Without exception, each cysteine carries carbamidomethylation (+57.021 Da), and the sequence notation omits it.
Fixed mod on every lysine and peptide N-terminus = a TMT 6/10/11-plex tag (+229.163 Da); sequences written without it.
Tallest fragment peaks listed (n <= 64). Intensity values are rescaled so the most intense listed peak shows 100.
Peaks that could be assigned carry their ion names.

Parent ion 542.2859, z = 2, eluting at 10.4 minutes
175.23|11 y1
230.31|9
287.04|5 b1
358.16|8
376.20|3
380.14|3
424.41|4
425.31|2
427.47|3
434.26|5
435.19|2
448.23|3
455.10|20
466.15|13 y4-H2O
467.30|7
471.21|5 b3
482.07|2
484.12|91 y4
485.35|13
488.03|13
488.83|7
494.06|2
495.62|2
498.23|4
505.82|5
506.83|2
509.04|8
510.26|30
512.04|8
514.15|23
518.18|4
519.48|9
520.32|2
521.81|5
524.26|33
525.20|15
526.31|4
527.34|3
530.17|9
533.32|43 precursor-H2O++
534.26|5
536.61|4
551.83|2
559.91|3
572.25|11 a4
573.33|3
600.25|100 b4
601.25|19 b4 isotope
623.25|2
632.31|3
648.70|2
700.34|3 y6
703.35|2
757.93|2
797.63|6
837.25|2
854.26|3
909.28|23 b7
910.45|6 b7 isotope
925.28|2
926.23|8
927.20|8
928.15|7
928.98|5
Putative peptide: GPSEPPDR - very strong, 98%
Modifications: only the fixed ones | Bond coverage: 5 of 7 | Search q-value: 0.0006 | Protein: Gamma-aminobutyric acid type B receptor subunit 1 (Gabbr1, Q9WV18) | Residues: 940-947 | Protein's organism: Mus musculus | Observed mass: 1082.557 Da | Order not fixed by the main ion series: P5-D7

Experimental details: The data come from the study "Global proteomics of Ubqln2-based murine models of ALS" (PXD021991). Species listed for the study: Homo sapiens and Mus musculus. Sample details: material: hippocampus; tmt channels: Ubqln2 knockout and wild type littermates mixed; method: TMT10-plex SPS-MS3, Orbitrap Fusion; fraction: 5. The digest was prepared with trypsin. Note that fragmentation was by CID. Fragment tolerance: 0.5 m/z.